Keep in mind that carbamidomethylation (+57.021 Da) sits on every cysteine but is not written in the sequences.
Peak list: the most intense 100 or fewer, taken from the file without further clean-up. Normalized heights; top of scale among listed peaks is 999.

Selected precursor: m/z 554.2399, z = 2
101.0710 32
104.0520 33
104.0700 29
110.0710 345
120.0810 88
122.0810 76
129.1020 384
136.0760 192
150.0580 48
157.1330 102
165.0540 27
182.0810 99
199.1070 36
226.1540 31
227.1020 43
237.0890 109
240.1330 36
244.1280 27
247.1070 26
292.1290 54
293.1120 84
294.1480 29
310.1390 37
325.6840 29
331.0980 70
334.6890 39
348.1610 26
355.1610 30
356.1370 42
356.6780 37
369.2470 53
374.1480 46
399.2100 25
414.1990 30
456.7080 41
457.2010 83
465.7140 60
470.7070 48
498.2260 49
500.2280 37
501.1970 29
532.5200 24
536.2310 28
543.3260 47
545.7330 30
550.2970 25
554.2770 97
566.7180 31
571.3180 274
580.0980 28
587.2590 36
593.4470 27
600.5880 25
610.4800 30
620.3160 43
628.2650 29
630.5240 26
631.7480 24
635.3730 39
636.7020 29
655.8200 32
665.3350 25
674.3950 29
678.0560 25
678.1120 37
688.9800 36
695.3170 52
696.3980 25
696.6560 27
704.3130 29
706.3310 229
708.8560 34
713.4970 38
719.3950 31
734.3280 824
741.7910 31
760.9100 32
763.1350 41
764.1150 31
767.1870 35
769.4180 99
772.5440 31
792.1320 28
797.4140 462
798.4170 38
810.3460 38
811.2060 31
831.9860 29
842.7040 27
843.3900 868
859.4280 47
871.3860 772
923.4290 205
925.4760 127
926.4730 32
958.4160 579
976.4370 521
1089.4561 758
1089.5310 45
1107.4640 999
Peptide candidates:
* MPRDSFHSM | 0.99
PTMs: none | Elemental formula: C46H70N14O14S2 | Calculated mass: 1106.4637 Da | Mass error: +1.4 ppm | Matched intensity: 51% | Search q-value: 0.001 | Residues the ladder does not order: P2-D4
Annotation: 104.0520 is imm(M) | 110.0710 is imm(H) | 120.0810 is imm(F) | 150.0580 is y1 | 237.0890 is y2 | 356.1370 is y3-H2O | 374.1480 is y3 | 470.7070 is b8-H2O++ | 500.2280 is b4 | 587.2590 is b5 | 706.3310 is a6 | 734.3280 is b6 | 843.3900 is a7 | 871.3860 is b7 | 958.4160 is b8 | 976.4370 is y8 | 1107.4640 is precursor

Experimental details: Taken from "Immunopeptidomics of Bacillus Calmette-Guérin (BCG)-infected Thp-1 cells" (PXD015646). The sample: organism: Homo sapiens infected with Mycobacterium bovis BCG; strain: THP-1; material: macrophage-like cells (PMA-differentiated); treatment: infection with BCG-GFP; extract: HLA class I-bound peptides (W6/32 immunoprecipitation); fraction: pooled odd HPLC fractions. The spectra come from peptides that were not subjected to protease digestion. The mass spectrometer was Orbitrap Fusion Lumos.